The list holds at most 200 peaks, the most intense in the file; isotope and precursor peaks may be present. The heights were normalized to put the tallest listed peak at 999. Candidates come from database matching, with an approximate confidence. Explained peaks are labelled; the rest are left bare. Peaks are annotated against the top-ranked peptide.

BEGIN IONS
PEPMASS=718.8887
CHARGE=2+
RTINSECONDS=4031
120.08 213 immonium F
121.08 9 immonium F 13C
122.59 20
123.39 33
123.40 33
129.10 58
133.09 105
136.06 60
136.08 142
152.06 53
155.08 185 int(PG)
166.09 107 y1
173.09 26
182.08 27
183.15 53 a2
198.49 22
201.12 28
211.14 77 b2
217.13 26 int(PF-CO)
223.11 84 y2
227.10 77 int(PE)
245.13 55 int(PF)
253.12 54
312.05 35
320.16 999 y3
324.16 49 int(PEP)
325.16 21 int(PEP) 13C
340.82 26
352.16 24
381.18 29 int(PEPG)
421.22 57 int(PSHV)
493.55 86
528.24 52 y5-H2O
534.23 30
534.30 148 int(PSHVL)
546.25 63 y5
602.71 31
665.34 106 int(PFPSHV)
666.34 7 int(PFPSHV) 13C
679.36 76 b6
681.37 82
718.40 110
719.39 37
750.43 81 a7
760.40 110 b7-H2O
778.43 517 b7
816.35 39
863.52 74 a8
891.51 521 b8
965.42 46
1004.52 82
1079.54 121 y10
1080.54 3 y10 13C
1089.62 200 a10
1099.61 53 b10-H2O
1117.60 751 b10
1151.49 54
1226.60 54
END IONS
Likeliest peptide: LPFPSHVLPEPGF - high, 99%
Mods: none; Molecular formula: C71H101N15O17; Calculated mass: 1435.7500 Da; Precursor mass error: +8.9 ppm; Bond coverage: 8 of 12; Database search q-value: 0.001; Protein match: PHD and RING finger domain-containing protein 1 (PHRF1, Q9P1Y6)

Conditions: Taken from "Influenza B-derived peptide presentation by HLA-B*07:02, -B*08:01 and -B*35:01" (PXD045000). The sample was taken from Homo sapiens. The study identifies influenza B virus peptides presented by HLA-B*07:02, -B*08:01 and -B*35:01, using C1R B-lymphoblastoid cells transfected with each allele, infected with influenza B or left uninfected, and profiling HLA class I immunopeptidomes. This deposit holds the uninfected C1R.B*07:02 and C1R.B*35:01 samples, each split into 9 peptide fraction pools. Sample details: strain: C1R.B*35:01; material: B-lymphoblastoid cells; genotype: transfected with HLA-B*35:01; treatment: uninfected; extract: HLA class I peptides immunopurified with W6/32 antibody; fraction: pool 6. Measurement was carried out with no protease digestion. Acquired on Q Exactive.